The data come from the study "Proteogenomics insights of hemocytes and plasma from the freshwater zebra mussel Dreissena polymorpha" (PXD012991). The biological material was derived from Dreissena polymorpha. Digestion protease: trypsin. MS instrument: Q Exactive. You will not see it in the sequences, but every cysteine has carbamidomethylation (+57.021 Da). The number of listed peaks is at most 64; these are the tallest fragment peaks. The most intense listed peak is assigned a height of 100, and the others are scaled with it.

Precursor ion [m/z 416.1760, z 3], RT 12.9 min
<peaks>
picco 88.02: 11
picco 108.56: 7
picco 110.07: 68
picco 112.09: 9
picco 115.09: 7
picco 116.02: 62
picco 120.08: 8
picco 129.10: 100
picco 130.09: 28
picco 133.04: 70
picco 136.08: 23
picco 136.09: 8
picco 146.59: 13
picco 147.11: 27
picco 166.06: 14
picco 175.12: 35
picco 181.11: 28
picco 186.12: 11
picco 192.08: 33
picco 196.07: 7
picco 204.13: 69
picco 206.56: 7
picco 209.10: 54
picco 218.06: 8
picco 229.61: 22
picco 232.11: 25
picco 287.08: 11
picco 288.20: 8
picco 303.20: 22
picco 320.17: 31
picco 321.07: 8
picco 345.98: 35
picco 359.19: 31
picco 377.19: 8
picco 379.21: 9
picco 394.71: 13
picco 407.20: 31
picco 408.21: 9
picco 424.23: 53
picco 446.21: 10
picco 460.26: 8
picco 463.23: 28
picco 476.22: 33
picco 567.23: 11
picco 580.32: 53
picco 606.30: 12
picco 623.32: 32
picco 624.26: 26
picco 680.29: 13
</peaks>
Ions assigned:
147.11	y1 +K
204.13	y2 +G
303.20	y3 +V
463.23	y4 +C
680.29	y6 +GC
320.17	b2 +RY
407.20	b3 +S
567.23	b4 +C
624.26	b5 +G
129.10	y1-H2O
130.09	y1-NH3
186.12	y2-H2O
446.21	y4-NH3
379.21	a3
112.09	immonium R-NH3
133.04	immonium C(cam)
136.08	immonium Y
Likeliest peptide: RYSCGCCVGK
How sure: 99%
PTMs: only the fixed ones
Mass error: +0.7 ppm
Bond coverage: 8 of 9
Protein match: DUF4773 domain-containing protein (DPMN_181113, A0A9D4DBQ6)
Taxon: Dreissena polymorpha